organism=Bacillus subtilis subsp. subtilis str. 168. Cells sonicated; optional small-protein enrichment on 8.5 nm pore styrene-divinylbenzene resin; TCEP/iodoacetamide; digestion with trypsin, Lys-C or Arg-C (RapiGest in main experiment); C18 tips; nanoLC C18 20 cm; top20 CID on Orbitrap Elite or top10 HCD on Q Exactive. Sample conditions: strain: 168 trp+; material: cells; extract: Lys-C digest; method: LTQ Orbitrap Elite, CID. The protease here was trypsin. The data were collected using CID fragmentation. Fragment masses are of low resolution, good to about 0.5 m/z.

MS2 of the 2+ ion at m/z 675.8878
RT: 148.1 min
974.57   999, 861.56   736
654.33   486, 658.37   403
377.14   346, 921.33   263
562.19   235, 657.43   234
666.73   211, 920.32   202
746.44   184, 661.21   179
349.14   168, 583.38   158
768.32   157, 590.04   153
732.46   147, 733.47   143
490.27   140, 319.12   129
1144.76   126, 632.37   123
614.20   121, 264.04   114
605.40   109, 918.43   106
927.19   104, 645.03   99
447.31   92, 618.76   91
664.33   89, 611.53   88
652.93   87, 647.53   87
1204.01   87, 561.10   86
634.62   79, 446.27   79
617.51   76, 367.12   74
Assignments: y5 583.38, y6 746.44, y7 861.56, y8 974.57, y10 1144.76, b2 264.04, b3 377.14, b4 490.27, b5 605.40, b6 768.32, a3 349.14, precursor-18^2 666.73
Top hit: [Carbamyl]-YGIIDYPILLK, good, 85%
Monoisotopic mass: 1349.7595 Da
Mass error: +1.2 ppm
Intensity explained: 45%
Backbone bonds with an ion: 6 of 10
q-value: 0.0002
Protein: SPbeta prophage-derived uncharacterized protein YokE (yokE, O32002)
Stretches of unproven order: P7-K11